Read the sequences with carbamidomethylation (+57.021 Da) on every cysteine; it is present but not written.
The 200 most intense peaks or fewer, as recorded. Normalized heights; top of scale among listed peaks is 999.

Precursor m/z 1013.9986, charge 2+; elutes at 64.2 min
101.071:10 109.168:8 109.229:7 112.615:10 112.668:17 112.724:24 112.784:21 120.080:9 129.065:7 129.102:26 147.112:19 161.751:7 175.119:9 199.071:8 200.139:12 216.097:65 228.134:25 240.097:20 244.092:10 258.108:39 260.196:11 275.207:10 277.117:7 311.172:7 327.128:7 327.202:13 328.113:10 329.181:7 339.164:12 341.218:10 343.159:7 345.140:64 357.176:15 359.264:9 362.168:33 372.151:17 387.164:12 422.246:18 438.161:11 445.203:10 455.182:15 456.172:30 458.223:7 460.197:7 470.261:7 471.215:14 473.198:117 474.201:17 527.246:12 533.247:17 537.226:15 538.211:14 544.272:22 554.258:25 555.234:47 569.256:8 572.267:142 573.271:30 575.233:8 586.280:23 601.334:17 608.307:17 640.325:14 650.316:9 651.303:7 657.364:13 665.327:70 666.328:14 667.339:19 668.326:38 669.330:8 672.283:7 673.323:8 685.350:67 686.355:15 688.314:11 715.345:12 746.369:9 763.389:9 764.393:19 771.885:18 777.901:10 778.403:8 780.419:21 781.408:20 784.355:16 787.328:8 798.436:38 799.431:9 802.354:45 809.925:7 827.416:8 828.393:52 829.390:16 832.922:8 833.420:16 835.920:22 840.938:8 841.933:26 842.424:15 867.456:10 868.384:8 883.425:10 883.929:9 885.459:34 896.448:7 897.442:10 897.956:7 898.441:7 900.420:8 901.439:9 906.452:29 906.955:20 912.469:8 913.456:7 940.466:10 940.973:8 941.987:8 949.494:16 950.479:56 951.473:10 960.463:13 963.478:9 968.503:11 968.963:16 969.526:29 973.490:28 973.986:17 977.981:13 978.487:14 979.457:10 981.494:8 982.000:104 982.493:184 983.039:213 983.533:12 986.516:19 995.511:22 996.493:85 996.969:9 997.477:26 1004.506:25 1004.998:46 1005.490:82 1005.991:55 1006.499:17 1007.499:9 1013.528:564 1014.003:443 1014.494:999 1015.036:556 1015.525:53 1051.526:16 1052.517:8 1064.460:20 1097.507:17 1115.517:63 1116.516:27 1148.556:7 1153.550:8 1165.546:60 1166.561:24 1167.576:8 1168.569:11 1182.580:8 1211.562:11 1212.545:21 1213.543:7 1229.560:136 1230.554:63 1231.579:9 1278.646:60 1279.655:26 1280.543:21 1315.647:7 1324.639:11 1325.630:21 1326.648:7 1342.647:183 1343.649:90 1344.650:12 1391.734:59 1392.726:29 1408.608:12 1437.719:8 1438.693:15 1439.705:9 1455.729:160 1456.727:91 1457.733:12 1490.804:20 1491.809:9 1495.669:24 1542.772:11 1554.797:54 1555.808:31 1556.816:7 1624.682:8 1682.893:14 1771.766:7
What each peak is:
| m/z | ion |
|---|---|
| 147.112 | y1 +K |
| 275.207 | y2 +K |
| 422.246 | y3 +M[+15.9949] |
| 608.307 | y5 +GE |
| 665.327 | y6 +G |
| 828.393 | y7 +Y |
| 1115.517 | y9 +TW |
| 1229.560 | y10 +N |
| 1342.647 | y11 +L |
| 1455.729 | y12 +I |
| 1554.797 | y13 +V |
| 777.901 | y13(2+) |
| 841.933 | y14(2+) +Q |
| 906.452 | y15(2+) +E |
| 963.478 | y16(2+) +N |
| 216.097 | b2 +TN |
| 345.140 | b3 +E |
| 473.198 | b4 +Q |
| 572.267 | b5 +V |
| 685.350 | b6 +I |
| 798.436 | b7 +L |
| 912.469 | b8 +N |
| 129.102 | y1-H2O |
| 601.334 | y6-CH4SO |
| 764.393 | y7-CH4SO |
| 1051.526 | y9-CH4SO |
| 1097.507 | y9-H2O |
| 1278.646 | y11-CH4SO |
| 1324.639 | y11-H2O |
| 1391.734 | y12-CH4SO |
| 1437.719 | y12-H2O |
| 1438.693 | y12-NH3 |
| 1490.804 | y13-CH4SO |
| 832.922 | y14-H2O(2+) |
| 833.420 | y14-NH3(2+) |
| 897.442 | y15-H2O(2+) |
| 199.071 | b2-NH3 |
| 327.128 | b3-H2O |
| 328.113 | b3-NH3 |
| 456.172 | b4-NH3 |
| 554.258 | b5-H2O |
| 555.234 | b5-NH3 |
| 667.339 | b6-H2O |
| 668.326 | b6-NH3 |
| 780.419 | b7-H2O |
| 781.408 | b7-NH3 |
| 995.511 | b9-H2O |
| 996.493 | b9-NH3 |
| 1182.580 | b10-NH3 |
| 445.203 | a4 |
| 544.272 | a5 |
| 982.000 | precursor-CH4SO(2+) |
| 1004.998 | precursor-H2O(2+) |
| 1005.490 | precursor-NH3(2+) |
| 1014.003 | precursor(2+) |
| 200.139 | internal-QV-CO |
| 228.134 | internal-QV |
| 240.097 | internal-EQ-H2O |
| 244.092 | internal-NE |
| 258.108 | internal-EQ |
| 311.172 | internal-LNT-H2O |
| 329.181 | internal-LNT |
| 339.164 | internal-EQV-H2O |
| 341.218 | internal-QVI |
| 357.176 | internal-EQV |
| 372.151 | internal-NEQ |
| 470.261 | internal-EQVI |
| 101.071 | imm(Q) |
| 474.201 | b4+i |
| 573.271 | b5+i |
| 666.328 | y6+i |
| 669.330 | b6-NH3+i |
| 686.355 | b6+i |
| 778.403 | y13(2+)+i |
| 829.390 | y7+i |
| 906.955 | y15(2+)+i |
| 982.493 | precursor-CH4SO(2+)+i |
| 1005.991 | precursor-NH3(2+)+i |
| 1006.499 | precursor-NH3(2+)+2i |
| 1116.516 | y9+i |
| 1230.554 | y10+i |
| 1279.655 | y11-CH4SO+i |
| 1343.649 | y11+i |
| 1344.650 | y11+2i |
| 1439.705 | y12-NH3+i |
| 1456.727 | y12+i |
| 1457.733 | y12+2i |
| 1491.809 | y13-CH4SO+i |
| 1555.808 | y13+i |
| 1556.816 | y13+2i |
Interpretation: TNEQVILNTWYGGEM[+15.9949]KK - 99%
Modified residues: oxidation on M15
Intensity explained: 49%
Bonds covered: 14 of 16
From protein: Phosphoenolpyruvate carboxykinase (ATP) (pckA, A0A6N2V4I3)
Protein's organism: Bacteroides intestinalis
Order taken from the database: T9-W10, G13-E14

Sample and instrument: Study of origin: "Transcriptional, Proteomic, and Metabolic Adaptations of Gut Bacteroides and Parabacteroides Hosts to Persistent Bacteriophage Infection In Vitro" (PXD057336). The digestion used trypsin. Measured on Orbitrap Exploris 480 (HCD).